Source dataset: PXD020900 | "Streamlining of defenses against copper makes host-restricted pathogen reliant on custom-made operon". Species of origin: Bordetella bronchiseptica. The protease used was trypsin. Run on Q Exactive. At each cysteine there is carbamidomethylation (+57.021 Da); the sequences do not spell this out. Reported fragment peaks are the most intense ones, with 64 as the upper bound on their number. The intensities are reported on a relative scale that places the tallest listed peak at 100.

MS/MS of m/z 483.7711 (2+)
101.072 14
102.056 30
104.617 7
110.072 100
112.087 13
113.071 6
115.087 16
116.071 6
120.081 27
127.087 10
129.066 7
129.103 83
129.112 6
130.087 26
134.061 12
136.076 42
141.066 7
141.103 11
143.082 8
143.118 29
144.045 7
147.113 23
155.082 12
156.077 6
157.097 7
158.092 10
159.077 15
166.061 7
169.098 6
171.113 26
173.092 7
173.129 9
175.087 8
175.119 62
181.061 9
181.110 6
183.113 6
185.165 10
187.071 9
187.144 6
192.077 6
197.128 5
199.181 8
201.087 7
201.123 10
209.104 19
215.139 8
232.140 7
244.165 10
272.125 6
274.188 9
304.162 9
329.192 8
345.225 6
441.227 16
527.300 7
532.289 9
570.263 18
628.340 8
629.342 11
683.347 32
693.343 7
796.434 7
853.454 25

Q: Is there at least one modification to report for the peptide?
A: No, there is none to report.

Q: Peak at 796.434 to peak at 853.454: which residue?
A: The gap equals 57.020 and corresponds to glycine (G), which has a residue mass of 57.021.

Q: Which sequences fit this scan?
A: IGILEHER (confidence 99%)

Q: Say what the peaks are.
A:
ion	m/z
immonium E	102.056
immonium H	110.072
immonium R-NH3	112.087
immonium R	129.112
a2	143.118
y1-NH3	158.092
b2	171.113
y1	175.119
y2	304.162
y4	570.263
y5	683.347
y6	796.434
y7	853.454

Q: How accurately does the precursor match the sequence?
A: Compared with the calculated m/z (483.7720), the error amounts to -1.8 ppm.

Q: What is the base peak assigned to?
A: The peak at m/z 110.072 belongs to immonium H, i.e. the immonium ion of histidine.